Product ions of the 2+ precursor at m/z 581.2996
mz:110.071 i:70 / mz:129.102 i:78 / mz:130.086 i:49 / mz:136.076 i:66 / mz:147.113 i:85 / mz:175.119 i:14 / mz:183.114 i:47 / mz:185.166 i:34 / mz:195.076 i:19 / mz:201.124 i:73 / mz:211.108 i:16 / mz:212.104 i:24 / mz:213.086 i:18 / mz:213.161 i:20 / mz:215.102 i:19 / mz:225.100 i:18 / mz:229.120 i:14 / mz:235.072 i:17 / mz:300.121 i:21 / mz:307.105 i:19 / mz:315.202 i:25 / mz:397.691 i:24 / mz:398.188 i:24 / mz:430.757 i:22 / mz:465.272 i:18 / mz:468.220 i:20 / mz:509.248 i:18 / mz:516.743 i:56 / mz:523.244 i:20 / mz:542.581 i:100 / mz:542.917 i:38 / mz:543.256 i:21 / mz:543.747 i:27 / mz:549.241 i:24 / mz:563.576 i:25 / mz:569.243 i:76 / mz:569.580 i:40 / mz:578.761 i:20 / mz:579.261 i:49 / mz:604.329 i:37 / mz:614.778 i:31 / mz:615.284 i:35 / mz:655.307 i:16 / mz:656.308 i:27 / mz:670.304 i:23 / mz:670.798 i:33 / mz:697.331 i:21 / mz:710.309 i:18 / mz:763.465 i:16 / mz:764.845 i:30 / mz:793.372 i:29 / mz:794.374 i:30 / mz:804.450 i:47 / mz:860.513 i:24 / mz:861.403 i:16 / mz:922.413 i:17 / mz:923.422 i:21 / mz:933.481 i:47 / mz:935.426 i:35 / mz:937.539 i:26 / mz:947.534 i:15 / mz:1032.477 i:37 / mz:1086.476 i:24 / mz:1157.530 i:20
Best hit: EVESLNETLK (prob. 90%)
Mods: none; Elemental formula: C49H84N12O20; Monoisotopic mass: 1160.5925 Da; Precursor mass error: -6.7 ppm; Intensity explained: 22%; Cleavages seen: 4 of 9; Source protein: Golgin subfamily A member 4 (Golga4, Q91VW5); Position in protein: 1555-1564; Organism: Mus musculus; Neutral mass: 1160.585 Da; Stretches of unproven order: E1-V2, S4-L5, N6-L9
Labelled peaks: 147.113 y_1, 604.329 y_5, 804.450 y_7, 933.481 y_8, 229.120 b_2, 129.102 y_1-18, 130.086 y_1-17, 211.108 b_2-18, 201.124 a_2

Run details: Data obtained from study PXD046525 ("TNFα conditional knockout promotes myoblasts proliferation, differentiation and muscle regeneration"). The sample under study is from Mus musculus. Sample details: material: primary myoblasts; genotype: floxed control (Tnf flox); time: 2 days differentiation; extract: cytoplasmic protein fraction. Proteolysis: trypsin. Instrument: Orbitrap Exploris 480, HCD.